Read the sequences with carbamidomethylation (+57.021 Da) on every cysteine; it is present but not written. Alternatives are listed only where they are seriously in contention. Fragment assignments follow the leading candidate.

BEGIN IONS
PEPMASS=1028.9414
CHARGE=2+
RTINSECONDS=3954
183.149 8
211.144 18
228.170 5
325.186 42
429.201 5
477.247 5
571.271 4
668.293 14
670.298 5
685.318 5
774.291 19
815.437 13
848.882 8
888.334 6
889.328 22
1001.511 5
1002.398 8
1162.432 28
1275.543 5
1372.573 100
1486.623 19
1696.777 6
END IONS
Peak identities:
y6	774.291
y7 +N[+0.9840]	889.328
y8 +I	1002.398
y9 +C	1162.432
y11 +PI	1372.573
y12 +N	1486.623
y14 +PL	1696.777
y14^2	848.882
b6	571.271
b7 +N	685.318
b7-NH3	668.293
PL-CO internal	183.149
PL internal	211.144
PLN internal	325.186
Peptide call: SEGSPLNPICIN[+0.9840]CCSGYK
Match probability: 0.90
Molecular formula: C84H133N23O31S3
Error: -0.9 ppm
Matched intensity: 86%
Bond coverage: 7 of 17
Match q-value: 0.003
Residues whose order the peaks leave open: S1-S4, P5-L6, P8-I9, C13-K18

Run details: Organism of origin: Solanum lycopersicum. Conditions of this sample: strain: Micro-Tom; material: stamens from 10 mm floral buds. Digestion of the proteins employed trypsin. These spectra were measured on Q Exactive.